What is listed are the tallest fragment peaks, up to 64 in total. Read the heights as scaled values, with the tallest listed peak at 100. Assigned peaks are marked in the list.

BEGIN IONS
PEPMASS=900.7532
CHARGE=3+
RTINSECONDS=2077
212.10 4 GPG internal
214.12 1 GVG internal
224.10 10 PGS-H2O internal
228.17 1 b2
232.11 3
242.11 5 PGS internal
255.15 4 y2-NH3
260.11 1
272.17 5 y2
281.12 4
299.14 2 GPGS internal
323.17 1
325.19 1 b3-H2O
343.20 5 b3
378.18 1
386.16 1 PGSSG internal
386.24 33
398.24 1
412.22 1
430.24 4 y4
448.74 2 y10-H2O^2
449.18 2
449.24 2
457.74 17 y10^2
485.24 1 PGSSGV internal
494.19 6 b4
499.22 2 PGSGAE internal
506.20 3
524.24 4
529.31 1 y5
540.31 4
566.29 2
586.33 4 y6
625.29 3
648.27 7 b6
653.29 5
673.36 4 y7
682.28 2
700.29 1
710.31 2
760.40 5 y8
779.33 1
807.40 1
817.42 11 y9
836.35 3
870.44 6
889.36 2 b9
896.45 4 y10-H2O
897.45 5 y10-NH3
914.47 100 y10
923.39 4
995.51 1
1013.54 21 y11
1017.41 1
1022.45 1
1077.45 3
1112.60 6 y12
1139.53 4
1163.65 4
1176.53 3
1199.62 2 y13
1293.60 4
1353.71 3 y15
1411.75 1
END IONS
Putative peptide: KVDC[Trioxidation]PGPGSGAEGSGPGSVVPGSSGVGTPR - probable, 90%
Chemical formula: C109H178N34O44S; Theoretical neutral mass: 2699.2457 Da; Matched intensity: 69%; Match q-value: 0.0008; Source protein: Transcription initiation factor TFIID subunit 4 (TAF4, O00268); Position in protein: 1019-1048; Species: Homo sapiens; Measured neutral mass: 2699.238 Da; Stretches of unproven order: K1-V2, P5-G6, P7-S9, G10-G15, P16-G17, G27-T28, P29-R30

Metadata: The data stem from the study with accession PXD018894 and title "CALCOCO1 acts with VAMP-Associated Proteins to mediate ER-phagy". Derived from Homo sapiens. Sample details: strain: Flp-In T-REx HEK293; material: cell lysate; genotype: stable expression of EGFP-CALCOCO1; treatment: bait: EGFP-CALCOCO1; extract: GFP immunoprecipitate. Protease: trypsin. Fragmentation was carried out by HCD, with Q Exactive as the instrument.